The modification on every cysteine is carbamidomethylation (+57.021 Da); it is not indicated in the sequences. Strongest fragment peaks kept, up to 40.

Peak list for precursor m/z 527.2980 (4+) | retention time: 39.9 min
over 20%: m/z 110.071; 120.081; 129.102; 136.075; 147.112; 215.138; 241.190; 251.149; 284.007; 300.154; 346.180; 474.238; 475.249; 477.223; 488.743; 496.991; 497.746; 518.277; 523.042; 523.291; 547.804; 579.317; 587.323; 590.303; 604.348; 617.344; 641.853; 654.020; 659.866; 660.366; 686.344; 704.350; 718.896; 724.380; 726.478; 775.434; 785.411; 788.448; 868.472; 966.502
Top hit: KEIGELTQLKELHIQGNR, firm
Formula: C91H156N28O29; Error: +1.7 ppm; Explained intensity: 38%; Bond coverage: 10 of 17; Species: Homo sapiens; Precursor neutral mass: 2105.163 Da; Residues whose order the peaks leave open: K1-I3, G4-E5, T7-Q8, E11-L12, G16-R18
Peak identities:
110.071: Imm-H
300.154: int(EIG)
346.180: y(3)
474.238: y(4)
523.042: p-NH3(4+)
523.291: p-NH3(4+) iso1
547.804: y(9)(2+)
579.317: y(15)(3+)
587.323: y(5)
604.348: y(10)(2+)
659.866: y(11)-NH3(2+)
660.366: y(11)-NH3(2+) iso1
718.896: y(12)(2+)
724.380: y(6)
775.434: y(13)(2+)
868.472: y(15)(2+)
966.502: y(8)

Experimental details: The sample comes from Homo sapiens. Fragmentation | HCD.